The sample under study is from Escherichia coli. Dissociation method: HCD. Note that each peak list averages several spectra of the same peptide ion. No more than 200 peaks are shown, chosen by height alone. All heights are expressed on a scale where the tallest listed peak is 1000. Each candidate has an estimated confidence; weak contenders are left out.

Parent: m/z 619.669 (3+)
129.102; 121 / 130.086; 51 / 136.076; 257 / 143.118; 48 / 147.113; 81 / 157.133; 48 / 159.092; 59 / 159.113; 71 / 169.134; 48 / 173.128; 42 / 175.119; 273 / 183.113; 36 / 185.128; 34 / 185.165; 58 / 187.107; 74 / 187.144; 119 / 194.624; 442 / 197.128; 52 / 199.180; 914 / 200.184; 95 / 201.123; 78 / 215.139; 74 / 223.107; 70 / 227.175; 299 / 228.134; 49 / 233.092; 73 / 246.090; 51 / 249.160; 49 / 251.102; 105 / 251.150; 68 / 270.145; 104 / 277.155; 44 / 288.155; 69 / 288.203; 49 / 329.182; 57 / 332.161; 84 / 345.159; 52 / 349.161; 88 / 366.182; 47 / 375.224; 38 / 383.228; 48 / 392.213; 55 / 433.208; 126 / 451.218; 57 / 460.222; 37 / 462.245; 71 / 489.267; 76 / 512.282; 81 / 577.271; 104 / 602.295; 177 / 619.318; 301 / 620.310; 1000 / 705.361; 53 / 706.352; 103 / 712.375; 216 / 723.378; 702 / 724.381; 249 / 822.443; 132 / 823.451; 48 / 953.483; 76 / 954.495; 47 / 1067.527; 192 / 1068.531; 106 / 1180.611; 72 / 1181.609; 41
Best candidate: IIYSVTINMVPNHLDK (confidence 0.99)
Modified residues: none | Chemical formula: C84H137N21O24S | Matched intensity: 64% | Cleavages seen: 9 of 15 | From protein: Membrane-bound lytic murein transglycosylase C (mltC, P0C066) | Residues: 172-187 | Stretches of unproven order: Y3-T6, P11-N12, L14-D15
Ion assignments: 147.11 y1, 375.22 y3, 512.28 y4, 723.38 y6, 822.44 y7, 953.48 y8, 1067.53 y9, 1180.61 y10, 227.18 b2, 129.10 y1-18, 130.09 y1-17, 705.36 y6-18, 706.35 y6-17, 199.18 a2, 159.11 int. SV-28, 169.13 int. VP-28, 173.13 int. VT-28, 183.11 int. VT-18, 187.11 int. SV, 187.14 int. TI-28, 197.13 int. VP, 201.12 int. VT, 215.14 int. TI, 223.11 int. YS-28, 228.13 int. IN, 233.09 int. YS-18, 246.09 int. NM, 249.16 int. IY-28, 251.10 int. YS, 251.15 int. HL, 270.15 int. SVT-18, 277.16 int. IY, 288.16 int. SVT, 329.18 int. TIN, 345.16 int. NMV, 349.16 int. PNH, 366.18 int. HLD, 451.22 int. YSVT, 460.22 int. TINM, 462.25 int. PNHL, 577.27 int. PNHLD, 136.08 imm. Y, 200.18 a2 iso1, 724.38 y6 iso1, 823.45 y7 iso1, 954.50 y8 iso1, 1068.53 y9 iso1, 1181.61 y10 iso1